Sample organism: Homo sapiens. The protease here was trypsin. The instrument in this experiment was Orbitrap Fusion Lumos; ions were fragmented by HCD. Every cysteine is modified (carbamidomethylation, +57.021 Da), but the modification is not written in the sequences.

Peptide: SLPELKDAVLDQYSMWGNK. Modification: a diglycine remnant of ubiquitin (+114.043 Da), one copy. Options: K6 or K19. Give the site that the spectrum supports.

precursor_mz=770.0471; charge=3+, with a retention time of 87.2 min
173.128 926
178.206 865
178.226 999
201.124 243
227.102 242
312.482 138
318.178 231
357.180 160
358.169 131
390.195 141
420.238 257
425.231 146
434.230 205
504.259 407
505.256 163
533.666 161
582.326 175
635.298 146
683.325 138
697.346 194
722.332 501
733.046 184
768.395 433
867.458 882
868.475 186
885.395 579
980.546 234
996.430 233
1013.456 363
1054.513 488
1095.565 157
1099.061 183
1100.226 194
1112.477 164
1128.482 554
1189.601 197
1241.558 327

y6 at 722.332, y7 at 885.395 and y9 at 1128.482 can be matched with the modification on K6, but not with it on K19. The site is K6: SLPELK[+114.0429]DAVLDQYSMWGNK.

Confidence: high, 99%
Assignments: 318.178 (y3) | 504.259 (y4) | 635.298 (y5) | 722.332 (y6) | 885.395 (y7) | 1013.456 (y8) | 1128.482 (y9) | 1241.558 (y10) | 1054.513 (y17^2+) | 201.124 (b2) | 996.430 (y8-NH3) | 582.326 (b10-NH3^2+) | 173.128 (a2) | 227.102 (int. PE) | 357.180 (int. LDQ) | 768.395 (int. PELK[+114.0429]DA)